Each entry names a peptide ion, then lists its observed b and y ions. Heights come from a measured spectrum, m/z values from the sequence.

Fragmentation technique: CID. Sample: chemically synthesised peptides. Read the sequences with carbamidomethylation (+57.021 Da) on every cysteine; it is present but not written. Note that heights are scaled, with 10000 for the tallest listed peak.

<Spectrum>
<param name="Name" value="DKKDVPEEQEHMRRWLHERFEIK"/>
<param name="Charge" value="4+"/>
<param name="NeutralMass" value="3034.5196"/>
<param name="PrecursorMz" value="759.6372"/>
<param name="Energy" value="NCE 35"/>
<mz_values>228.46 244.13 260.20 271.48 314.49 320.18 342.19 346.71 357.18 357.87 372.22 389.24 400.19 411.23 471.23 479.76 487.25 489.56 523.96 535.26 536.30 536.31 541.59 567.64 586.32 593.62 613.33 629.34 655.65 656.34 668.31 683.37 692.41 693.35 699.03 707.39 733.83 739.03 782.05 785.06 785.44 811.88 812.41 821.45 850.43 850.96 883.10 919.49 926.12 931.47 941.46 958.51 963.81 982.97 984.01 1039.52 1048.04 1069.52 1071.59 1112.56 1172.57 1198.56 1225.61 1250.62 1257.67 1324.15 1332.66 1335.62 1388.67 1396.71 1413.78</mz_values>
<intensity_values>31 403 157 45 25 56 36 35 57 39 338 63 44 56 316 42 329 43 58 36 144 144 70 90 675 151 848 175 154 593 181 213 356 879 10000 365 612 429 269 214 214 2491 635 167 8115 8115 2812 817 5146 125 353 453 466 125 173 251 153 22 101 86 41 223 150 28 154 39 23 8 4 3 6</intensity_values>
<label>"b6+++" "b2+" "y2+" "b7+++" "b8+++" "y7+++" "b6++" "y5++" "b9+++" "y8+++" "b3+" "y3+" "b10+++" "y6++" "b8++" "y7++" "b4+" "b12+++" "y11+++" "b9++" "y8++" "y4+" "b13+++" "y12+++" "b5+" "b14+++" "y13+++" "y9++" "b15+++" "y14+++" "b11++" "b6+" "y5+" "b16+++" "y15+++" "y10++" "b12++" "b17+++" "b18+++" "y17+++" "y11++" "b13++" "b7+" "y6+" "y19+++" "y12++" "b20+++" "y13++" "b21+++" "y21+++" "b8+" "y7+" "b22+++" "b15++" "y14++" "b16++" "y15++" "b9+" "y8+" "y16++" "b18++" "b10+" "y18++" "b19++" "y9+" "b20++" "y20++" "b11+" "b21++" "y21++" "y10+"</label>
</Spectrum>

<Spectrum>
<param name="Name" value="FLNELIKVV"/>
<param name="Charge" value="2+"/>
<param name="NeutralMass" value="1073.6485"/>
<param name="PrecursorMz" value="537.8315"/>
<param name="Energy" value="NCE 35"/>
<mz_values>217.15 261.16 345.25 375.20 407.76 429.76 458.33 464.30 479.29 504.25 571.42 617.33 700.46 730.41 814.50 858.51 927.59 957.58</mz_values>
<intensity_values>4412 2671 7417 1095 678 2308 4358 280 10000 1761 2432 3381 1437 9746 8164 7056 296 9502</intensity_values>
<label>"y2+" "b2+" "y3+" "b3+" "y7++" "b7++" "y4+" "y8++" "b8++" "b4+" "y5+" "b5+" "y6+" "b6+" "y7+" "b7+" "y8+" "b8+"</label>
</Spectrum>

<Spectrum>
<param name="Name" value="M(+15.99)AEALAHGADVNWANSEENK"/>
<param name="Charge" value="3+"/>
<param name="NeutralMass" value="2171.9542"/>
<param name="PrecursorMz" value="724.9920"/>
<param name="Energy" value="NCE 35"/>
<mz_values>219.08 261.16 348.12 360.66 370.67 390.20 396.18 399.18 419.16 434.70 489.22 492.22 519.24 541.75 546.24 595.78 598.77 606.27 653.29 688.81 691.81 717.32 784.35 785.85 791.35 821.37 827.87 868.40 877.91 892.39 913.43 956.91 977.43 977.95 983.43 1013.93 1082.49 1091.48 1190.54 1196.54 1305.57 1382.62 1433.63 1453.65</mz_values>
<intensity_values>387 811 1043 169 290 425 410 195 354 314 1069 1002 1062 2208 1296 1283 2678 1633 1225 3237 10000 701 445 398 8447 511 693 1442 754 1517 2332 1605 5376 5376 1274 1959 1210 2356 233 2037 411 307 56 104</intensity_values>
<label>"b2+" "y2+" "b3+" "y6++" "b7++" "y3+" "y7++" "b8++" "b4+" "b9++" "y8++" "b10++" "y4+" "b11++" "y9++" "y10++" "b12++" "y5+" "y11++" "y12++" "b13++" "y13++" "b15++" "y14++" "y7+" "y15++" "b16++" "b9+" "y16++" "b17++" "y17++" "b18++" "y8+" "y18++" "b10+" "b19++" "b11+" "y9+" "y10+" "b12+" "y11+" "b13+" "y13+" "b14+"</label>
</Spectrum>

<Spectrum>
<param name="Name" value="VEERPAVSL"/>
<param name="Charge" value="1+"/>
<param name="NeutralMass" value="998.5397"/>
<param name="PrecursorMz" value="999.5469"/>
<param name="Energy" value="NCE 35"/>
<mz_values>318.20 358.16 486.29 514.26 611.31 642.39 682.35 771.44 781.42 868.45 900.48</mz_values>
<intensity_values>23 56 703 1273 19 1609 143 10000 360 413 26</intensity_values>
<label>"y3+" "b3+" "y5+" "b4+" "b5+" "y6+" "b6+" "y7+" "b7+" "b8+" "y8+"</label>
</Spectrum>

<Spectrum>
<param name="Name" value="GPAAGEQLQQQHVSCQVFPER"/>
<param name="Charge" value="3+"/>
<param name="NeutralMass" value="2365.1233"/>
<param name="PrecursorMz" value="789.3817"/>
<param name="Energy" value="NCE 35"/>
<mz_values>226.12 297.16 304.16 324.18 354.18 388.21 401.21 468.22 483.22 511.74 548.28 561.27 611.28 623.30 629.80 647.35 672.84 693.83 716.35 724.36 757.86 775.41 796.37 821.89 852.42 860.40 878.43 935.44 980.48 1022.47 1108.54 1121.54 1155.06 1245.60 1258.60 1344.67 1386.66 1431.70 1514.72 1642.78</mz_values>
<intensity_values>715 2291 107 325 904 342 6206 578 1622 421 8384 547 1390 3091 4463 3027 2847 1493 4363 5107 3887 4600 250 6294 2462 692 10000 3691 707 9731 1337 3225 170 85 1164 174 254 532 152 49</intensity_values>
<label>"b3+" "b4+" "y2+" "y5++" "b5+" "y6++" "y3+" "y7++" "b6+" "y8++" "y4+" "y9++" "b7+" "b12++" "y10++" "y5+" "b13++" "y11++" "b14++" "b8+" "y12++" "y6+" "b15++" "y13++" "b9+" "b16++" "y14++" "y7+" "b10+" "y8+" "b11+" "y9+" "y20++" "b12+" "y10+" "b13+" "y11+" "b14+" "y12+" "y13+"</label>
</Spectrum>

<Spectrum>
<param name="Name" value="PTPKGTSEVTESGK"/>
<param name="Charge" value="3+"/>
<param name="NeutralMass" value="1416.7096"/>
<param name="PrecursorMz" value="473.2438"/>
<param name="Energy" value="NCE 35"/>
<mz_values>147.11 199.11 204.13 212.63 241.14 261.13 291.17 296.16 310.67 335.18 375.19 399.70 418.70 420.21 424.26 449.24 481.28 499.76 521.26 561.79 564.28 582.32 607.80 610.31 620.33 636.31 660.84 669.36 749.37 798.40 836.40 897.47 937.45 994.47 998.52 1122.56 1127.56</mz_values>
<intensity_values>23 792 39 8 9 98 414 9 124 15 33 339 55 267 42 414 20 145 1162 158 175 90 33 10000 590 65 1183 48 104 242 67 49 29 274 7 9 2</intensity_values>
<label>"y1+" "b2+" "y2+" "b4++" "b5++" "y5++" "y3+" "b3+" "y6++" "b7++" "y7++" "b8++" "y8++" "y4+" "b4+" "b9++" "b5+" "b10++" "y5+" "y11++" "b11++" "b6+" "b12++" "y12++" "y6+" "b13++" "y13++" "b7+" "y7+" "b8+" "y8+" "b9+" "y9+" "y10+" "b10+" "y11+" "b11+"</label>
</Spectrum>

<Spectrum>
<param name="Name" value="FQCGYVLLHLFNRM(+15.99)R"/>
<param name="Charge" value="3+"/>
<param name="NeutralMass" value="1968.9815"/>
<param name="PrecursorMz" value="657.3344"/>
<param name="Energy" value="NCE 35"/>
<mz_values>276.13 322.15 370.19 426.73 436.16 478.26 493.19 495.26 551.80 559.78 592.30 608.34 616.32 657.88 689.85 739.37 739.41 746.87 755.32 767.92 824.92 847.93 852.45 868.40 898.44 911.96 981.49 989.51 1102.59 1118.55 1215.68 1231.63 1378.70</mz_values>
<intensity_values>673 6 19 19 227 12 47 83 98 31 78 492 22 2 12 281 281 11 31 2350 12 10000 17 21 33 184 5 6 9 10 8 1 2</intensity_values>
<label>"b2+" "y2+" "y5++" "y6++" "b3+" "y3+" "b4+" "y7++" "y8++" "b9++" "y4+" "y9++" "b10++" "y10++" "b11++" "y5+" "y11++" "b12++" "b6+" "y12++" "b13++" "y13++" "y6+" "b7+" "b14++" "y14++" "b8+" "y7+" "y8+" "b9+" "y9+" "b10+" "b11+"</label>
</Spectrum>

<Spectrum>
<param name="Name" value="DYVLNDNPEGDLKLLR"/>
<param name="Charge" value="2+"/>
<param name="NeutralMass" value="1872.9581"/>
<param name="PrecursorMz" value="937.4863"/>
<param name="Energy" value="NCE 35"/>
<mz_values>279.10 288.20 378.17 401.29 472.28 491.25 520.81 529.38 577.83 605.29 635.34 642.47 692.36 720.32 748.91 757.49 793.89 798.44 814.51 834.36 850.43 879.97 931.42 943.56 1040.61 1060.46 1117.48 1154.65 1232.51 1269.68 1345.59 1383.72 1473.69 1496.81 1586.77 1595.88 1699.85</mz_values>
<intensity_values>856 274 2180 1251 55 640 392 967 1085 662 293 4939 1906 1099 5190 706 189 2362 3162 894 400 6206 10 415 10000 581 243 8149 1019 3684 470 4104 298 2084 617 107 1353</intensity_values>
<label>"b2+" "y2+" "b3+" "y3+" "y8++" "b4+" "y9++" "y4+" "y10++" "b5+" "y11++" "y5+" "y12++" "b6+" "y13++" "y6+" "b14++" "y14++" "y7+" "b7+" "b15++" "y15++" "b8+" "y8+" "y9+" "b9+" "b10+" "y10+" "b11+" "y11+" "b12+" "y12+" "b13+" "y13+" "b14+" "y14+" "b15+"</label>
</Spectrum>

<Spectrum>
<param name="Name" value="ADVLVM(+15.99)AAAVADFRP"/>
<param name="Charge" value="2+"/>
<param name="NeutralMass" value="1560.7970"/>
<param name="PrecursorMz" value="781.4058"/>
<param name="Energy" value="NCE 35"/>
<mz_values>272.17 286.14 388.21 399.22 419.24 459.25 498.29 532.76 534.27 582.30 605.30 638.84 645.33 688.37 704.37 716.36 723.87 745.89 775.41 787.40 846.45 858.44 917.48 957.51 1028.54 1064.52 1143.57 1163.59 1276.67 1290.64 1446.74</mz_values>
<intensity_values>437 125 19 236 1743 70 511 27 2256 421 2688 153 301 487 1142 615 10000 162 514 346 714 1663 508 3020 1971 884 524 386 71 754 560</intensity_values>
<label>"y2+" "b3+" "y7++" "b4+" "y3+" "y9++" "b5+" "y10++" "y4+" "y11++" "y5+" "y12++" "b6+" "y13++" "y6+" "b7+" "b14++" "y14++" "y7+" "b8+" "y8+" "b9+" "y9+" "b10+" "b11+" "y10+" "b12+" "y11+" "y12+" "b13+" "b14+"</label>
</Spectrum>

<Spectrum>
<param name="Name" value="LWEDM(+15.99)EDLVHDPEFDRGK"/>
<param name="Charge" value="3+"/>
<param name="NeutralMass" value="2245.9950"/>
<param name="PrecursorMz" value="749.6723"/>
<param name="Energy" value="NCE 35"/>
<mz_values>238.13 300.17 360.24 376.19 424.72 429.21 475.26 482.23 544.24 550.76 600.29 622.33 642.78 656.84 691.28 700.30 714.35 778.87 820.32 848.43 852.39 886.88 909.90 935.35 944.39 963.45 974.42 1048.43 1050.95 1100.51 1147.50 1199.58 1284.56 1312.66 1399.58 1427.69</mz_values>
<intensity_values>3 1254 278 37 1421 188 51 154 176 629 267 280 192 455 299 785 569 333 158 2004 1010 42 2515 264 230 257 10000 116 65 966 83 46 49 33 311 16</intensity_values>
<label>"y4++" "b2+" "y3+" "y6++" "y7++" "b3+" "y4+" "y8++" "b4+" "y9++" "y10++" "y5+" "b10++" "y11++" "b5+" "b11++" "y12++" "y13++" "b6+" "y7+" "y14++" "b14++" "y15++" "b7+" "b15++" "y8+" "y16++" "b8+" "b17++" "y9+" "b9+" "y10+" "b10+" "y11+" "b11+" "y12+"</label>
</Spectrum>

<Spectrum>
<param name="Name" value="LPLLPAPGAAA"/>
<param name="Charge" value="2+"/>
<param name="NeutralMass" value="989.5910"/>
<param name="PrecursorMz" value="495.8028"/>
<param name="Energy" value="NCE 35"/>
<mz_values>161.09 211.14 232.13 289.15 324.23 386.20 437.31 457.24 534.36 554.29 605.40 667.38 759.48 780.46 830.51 877.51 901.55</mz_values>
<intensity_values>1438 192 276 105 242 9713 7367 828 249 5958 10000 200 576 222 4848 505 2890</intensity_values>
<label>"y2+" "b2+" "y3+" "y4+" "b3+" "y5+" "b4+" "y6+" "b5+" "y7+" "b6+" "y8+" "b8+" "y9+" "b9+" "y10+" "b10+"</label>
</Spectrum>